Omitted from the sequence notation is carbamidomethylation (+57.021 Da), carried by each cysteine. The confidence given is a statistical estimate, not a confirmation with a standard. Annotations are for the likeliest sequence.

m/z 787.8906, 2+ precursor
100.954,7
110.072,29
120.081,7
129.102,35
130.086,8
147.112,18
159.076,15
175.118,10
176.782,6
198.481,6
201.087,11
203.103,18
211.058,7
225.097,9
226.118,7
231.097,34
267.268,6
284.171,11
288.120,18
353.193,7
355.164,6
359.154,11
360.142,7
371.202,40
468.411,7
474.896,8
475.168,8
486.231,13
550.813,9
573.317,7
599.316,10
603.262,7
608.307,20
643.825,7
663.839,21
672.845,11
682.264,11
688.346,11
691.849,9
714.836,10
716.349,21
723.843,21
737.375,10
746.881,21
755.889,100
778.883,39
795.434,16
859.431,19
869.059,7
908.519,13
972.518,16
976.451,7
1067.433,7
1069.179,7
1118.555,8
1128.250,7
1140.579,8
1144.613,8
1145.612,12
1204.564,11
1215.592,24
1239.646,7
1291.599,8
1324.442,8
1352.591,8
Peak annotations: y1 at 147.112 | y2 at 284.171 | y3 at 371.202 | y4 at 486.231 | y5 at 599.316 | y7 at 859.431 | y8 at 972.518 | y9(2+) at 550.813 | y11(2+) at 672.845 | y12(2+) at 737.375 | b2 at 231.097 | b3 at 360.142 | b4 at 475.168 | b5 at 603.262 | b6 at 716.349 | b8 at 976.451 | b10 at 1204.564 | b11 at 1291.599 | b12(2+) at 714.836 | y1-H2O at 129.102 | y1-NH3 at 130.086 | y3-H2O at 353.193 | y7-CH4SO at 795.434 | y8-CH4SO at 908.519 | y11-H2O(2+) at 663.839 | b10-CH4SO at 1140.579 | a2 at 203.103 | precursor-CH4SO(2+) at 755.889 | precursor-H2O(2+) at 778.883 | int. SH at 225.097 | Imm-H at 110.072
Proposed sequence: TEEDKIM(+15.99)LLDSHK (0.99)
Theoretical neutral mass: 1573.7658 Da
Matched intensity: 63%
Cleavages seen: 11 of 12
Likely co-fragmented peptide: TGEAPSETLHQEFK, 2+, precursor 787.38. Ions: b2 at 159.076 | b3 at 288.120 | b4 at 359.154 | y5 at 688.346 | y9 at 1118.555 | y10 at 1215.592

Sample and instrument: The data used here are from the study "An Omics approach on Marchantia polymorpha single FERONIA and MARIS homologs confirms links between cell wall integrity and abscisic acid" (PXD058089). Sample organism: Marchantia polymorpha. Experimental condition: run type: fraction series; material: thallus with rhizoids; pooled conditions: Tak-1, Tak-2, Mpfer-1, Mpmri-1; extract: strong cation exchange fractionation; fraction: SCX fraction 7. Peptides were produced with trypsin as the protease. Recorded with HCD fragmentation (instrument: Q Exactive Plus).